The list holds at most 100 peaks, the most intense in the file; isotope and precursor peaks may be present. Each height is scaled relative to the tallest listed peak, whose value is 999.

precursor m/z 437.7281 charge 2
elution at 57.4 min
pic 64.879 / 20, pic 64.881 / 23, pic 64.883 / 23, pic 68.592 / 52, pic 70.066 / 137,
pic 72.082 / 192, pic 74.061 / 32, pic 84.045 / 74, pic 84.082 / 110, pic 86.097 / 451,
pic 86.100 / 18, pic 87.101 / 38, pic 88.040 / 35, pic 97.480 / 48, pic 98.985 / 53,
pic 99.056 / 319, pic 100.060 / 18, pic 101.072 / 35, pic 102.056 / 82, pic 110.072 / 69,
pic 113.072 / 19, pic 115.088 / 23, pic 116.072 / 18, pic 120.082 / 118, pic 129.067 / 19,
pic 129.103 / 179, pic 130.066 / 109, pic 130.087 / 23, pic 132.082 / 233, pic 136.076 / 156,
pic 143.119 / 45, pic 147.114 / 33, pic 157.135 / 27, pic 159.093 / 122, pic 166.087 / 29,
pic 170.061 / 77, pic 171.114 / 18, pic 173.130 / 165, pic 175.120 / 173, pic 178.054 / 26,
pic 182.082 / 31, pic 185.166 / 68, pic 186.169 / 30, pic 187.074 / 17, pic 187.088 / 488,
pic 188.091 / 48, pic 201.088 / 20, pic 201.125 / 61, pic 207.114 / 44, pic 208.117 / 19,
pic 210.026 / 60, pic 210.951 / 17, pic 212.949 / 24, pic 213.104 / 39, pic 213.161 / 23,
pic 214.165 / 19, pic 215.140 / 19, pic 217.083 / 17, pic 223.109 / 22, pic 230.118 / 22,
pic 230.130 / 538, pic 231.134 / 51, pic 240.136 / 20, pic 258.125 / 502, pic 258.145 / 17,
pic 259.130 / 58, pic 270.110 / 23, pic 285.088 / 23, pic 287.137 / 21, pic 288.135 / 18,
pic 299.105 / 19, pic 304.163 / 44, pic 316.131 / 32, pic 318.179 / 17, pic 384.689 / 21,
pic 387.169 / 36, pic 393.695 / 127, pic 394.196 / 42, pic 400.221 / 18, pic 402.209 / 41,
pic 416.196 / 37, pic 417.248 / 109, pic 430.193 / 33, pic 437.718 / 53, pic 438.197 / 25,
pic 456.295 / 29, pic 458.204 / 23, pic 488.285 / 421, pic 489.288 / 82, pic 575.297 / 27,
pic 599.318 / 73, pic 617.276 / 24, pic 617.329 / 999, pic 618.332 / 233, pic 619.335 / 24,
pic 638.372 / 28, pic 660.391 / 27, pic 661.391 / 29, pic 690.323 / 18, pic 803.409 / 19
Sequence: WAEALRE (very likely, 90%)
Modified residues: none | Formula: C39H59N11O12 | Theoretical neutral mass: 873.4345 Da | Precursor mass error: +8.2 ppm | Measured neutral mass: 873.442 Da | Peptide ends: one end was not made by the enzyme
Marked peaks:
304.16  y2
417.25  y3
488.29  y4
617.33  y5
258.13  b2
387.17  b3
458.20  b4
287.14  y2-NH3
400.22  y3-NH3
599.32  y5-H2O
230.13  a2
201.09  int(AE)
84.05  imm E-H2O
86.10  imm L/I
102.06  imm E
159.09  imm W
87.10  imm L/I iso1
231.13  a2 iso1
259.13  b2 iso1
489.29  y4 iso1
618.33  y5 iso1
619.34  y5 iso2

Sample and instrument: The sample: organism: Montipora capitata; material: skeletal matrix; treatment: non-bleached. Cleaved with trypsin. Spectra from Q Exactive, fragmentation method HCD.